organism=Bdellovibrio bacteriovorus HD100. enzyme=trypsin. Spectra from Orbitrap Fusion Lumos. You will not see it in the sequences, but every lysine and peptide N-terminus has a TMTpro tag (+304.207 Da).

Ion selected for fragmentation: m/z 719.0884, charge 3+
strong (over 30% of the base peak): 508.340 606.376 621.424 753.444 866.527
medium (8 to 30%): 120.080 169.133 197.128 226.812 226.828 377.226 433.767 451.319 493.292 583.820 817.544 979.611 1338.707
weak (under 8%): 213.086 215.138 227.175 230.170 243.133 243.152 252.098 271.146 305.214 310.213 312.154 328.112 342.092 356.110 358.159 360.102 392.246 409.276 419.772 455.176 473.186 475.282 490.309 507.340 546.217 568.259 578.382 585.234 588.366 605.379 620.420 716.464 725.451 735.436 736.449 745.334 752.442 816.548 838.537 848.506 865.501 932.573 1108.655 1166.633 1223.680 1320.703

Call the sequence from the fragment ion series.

A precursor at m/z 719.0884 with charge 3+ means a neutral mass of 2154.243 Da.

Take water plus a proton (19.018) as the start and read the y series from the C-terminus:
y1 451.319: +432.301 = K(+304.21)
y2 508.340: +57.021 = G
y3 621.424: +113.084 = L/I
y5 817.544: +196.120 = a gap that may be P + V (this step gives no order)
y6 932.573: +115.029 = D
Gap between the last y ion and the whole peptide (MH+): 1222.68 = an open gap

b-ion series, N-terminus onward, starting at 1.007 (a proton):
b1 392.246: +391.239 = S with the terminal +304.21
b2 493.292: +101.046 = T
b3 606.376: +113.084 = L/I
b4 753.444: +147.068 = F
b5 866.527: +113.083 = L/I
b6 979.611: +113.084 = L/I
b7 1108.655: +129.044 = E
b8 1223.680: +115.025 = D
b9 1338.707: +115.027 = D

Putting the steps together: STLFLLEDD[196.120 Da]LGK. This is not a full sequence. Read L as L or I.

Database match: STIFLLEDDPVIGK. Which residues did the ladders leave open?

196.120: PV, 196.121 by calculation
The peptide's calculated mass is 2154.243 Da.

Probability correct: 0.99
Peak labels: 508.340 [y2], 753.444 [b4], 621.424 [y3], 866.527 [b5], 606.376 [b3], 1338.707 [b9], 451.319 [y1], 817.544 [y5], 169.133 [PV-CO internal], 979.611 [b6], 197.128 [PV internal], 493.292 [b2], 120.080 [imm. F], 473.186 [LEDD internal], 578.382 [a3], 725.451 [a4], 243.133 [LE internal], 409.276 [y5++], 1108.655 [b7], 1223.680 [b8], 342.092 [EDD-H2O internal], 588.366 [b3-H2O], 312.154 [DPV internal], 360.102 [EDD internal], 838.537 [a5], 392.246 [b1], 305.214 [intact tag], 328.112 [DDP internal], 932.573 [y6], 475.282 [b2-H2O], 358.159 [LED internal], 1320.703 [b9-H2O], 227.175 [LL internal], 310.213 [PVI internal], 735.436 [b4-H2O], 215.138 [TI internal], 213.086 [DP internal]